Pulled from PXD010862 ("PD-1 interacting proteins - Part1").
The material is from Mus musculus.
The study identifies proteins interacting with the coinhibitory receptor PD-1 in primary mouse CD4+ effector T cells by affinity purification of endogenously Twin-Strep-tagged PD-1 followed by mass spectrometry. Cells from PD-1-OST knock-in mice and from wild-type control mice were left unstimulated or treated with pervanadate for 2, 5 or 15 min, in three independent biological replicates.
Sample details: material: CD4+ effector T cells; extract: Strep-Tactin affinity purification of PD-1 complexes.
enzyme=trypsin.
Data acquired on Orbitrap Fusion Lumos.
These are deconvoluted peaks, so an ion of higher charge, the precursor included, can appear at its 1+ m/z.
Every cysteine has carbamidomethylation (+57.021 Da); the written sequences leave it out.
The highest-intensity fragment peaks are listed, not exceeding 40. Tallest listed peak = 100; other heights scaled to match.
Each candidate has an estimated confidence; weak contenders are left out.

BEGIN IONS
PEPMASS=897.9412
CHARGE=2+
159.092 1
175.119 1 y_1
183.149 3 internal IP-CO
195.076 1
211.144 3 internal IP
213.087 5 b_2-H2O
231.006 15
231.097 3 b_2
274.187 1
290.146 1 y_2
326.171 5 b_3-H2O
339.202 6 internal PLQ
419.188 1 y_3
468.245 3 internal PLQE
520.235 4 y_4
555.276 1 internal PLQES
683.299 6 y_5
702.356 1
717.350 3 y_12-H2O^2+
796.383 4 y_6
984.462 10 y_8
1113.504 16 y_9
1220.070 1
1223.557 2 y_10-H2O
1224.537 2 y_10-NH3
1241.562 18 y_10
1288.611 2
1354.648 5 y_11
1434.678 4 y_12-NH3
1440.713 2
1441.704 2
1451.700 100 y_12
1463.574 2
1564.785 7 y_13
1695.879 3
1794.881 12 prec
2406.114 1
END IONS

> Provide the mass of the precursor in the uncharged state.
1793.868 Da, where the mass equals 2 times (m/z − 1.00728).

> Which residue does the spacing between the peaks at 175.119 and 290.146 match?
With a residue mass of 115.027, aspartate (D) matches the gap of 115.027.

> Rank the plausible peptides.
ETIPLQESTLYTEDR (high, 99%)